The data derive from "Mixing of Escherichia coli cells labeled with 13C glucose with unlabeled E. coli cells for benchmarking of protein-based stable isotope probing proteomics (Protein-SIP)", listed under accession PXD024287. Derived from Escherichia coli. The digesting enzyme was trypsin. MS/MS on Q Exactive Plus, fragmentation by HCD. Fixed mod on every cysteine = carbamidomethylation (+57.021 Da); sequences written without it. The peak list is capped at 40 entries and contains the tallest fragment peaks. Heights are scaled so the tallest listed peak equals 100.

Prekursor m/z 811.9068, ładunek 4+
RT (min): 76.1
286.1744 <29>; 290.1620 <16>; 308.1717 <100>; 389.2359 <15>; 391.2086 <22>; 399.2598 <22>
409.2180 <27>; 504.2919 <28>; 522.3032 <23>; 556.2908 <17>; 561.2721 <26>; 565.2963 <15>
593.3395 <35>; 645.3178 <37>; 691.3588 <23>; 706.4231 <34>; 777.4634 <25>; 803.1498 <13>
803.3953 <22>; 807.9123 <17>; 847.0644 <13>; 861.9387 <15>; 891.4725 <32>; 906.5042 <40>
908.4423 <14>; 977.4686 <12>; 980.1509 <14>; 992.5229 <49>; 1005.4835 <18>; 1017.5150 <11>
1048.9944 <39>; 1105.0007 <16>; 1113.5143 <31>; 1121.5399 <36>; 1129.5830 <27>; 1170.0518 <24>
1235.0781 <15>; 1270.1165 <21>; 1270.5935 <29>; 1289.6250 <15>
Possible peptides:
1. GHLTLAIAELESGDDHSAQAVHTTVSQSLEK 99%
Molecular formula: C137H222N40O51
Error: -0.8 ppm
Intensity explained: 75%
Bond coverage: 17 of 30
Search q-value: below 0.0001
Protein match: Uncharacterized protein YfcL (yfcL, P64541)
Position in protein: 33-63
Ions assigned: 389.2359 = y3 +LEK; 691.3588 = y6 +SQS; 891.4725 = y8 +TV; 992.5229 = y9 +T; 1129.5830 = y10 +H; 565.2963 = y10++; 861.9387 = y16++; 1005.4835 = y19++ +GDD; 1048.9944 = y20++ +S; 1113.5143 = y21++ +E; 1170.0518 = y22++ +L; 847.0644 = y24+++ +AE; 908.4423 = y26+++ +AI; 1017.5150 = y29+++ +LTL; 308.1717 = b3 +GHL; 409.2180 = b4 +T; 522.3032 = b5 +L; 593.3395 = b6 +A; 706.4231 = b7 +I; 777.4634 = b8 +A; 906.5042 = b9 +E; 556.2908 = y10-H2O++; 1105.0007 = y21-NH3++; 290.1620 = b3-H2O; 391.2086 = b4-H2O; 504.2919 = b5-H2O; 286.1744 = internal TLA; 399.2598 = internal LTLA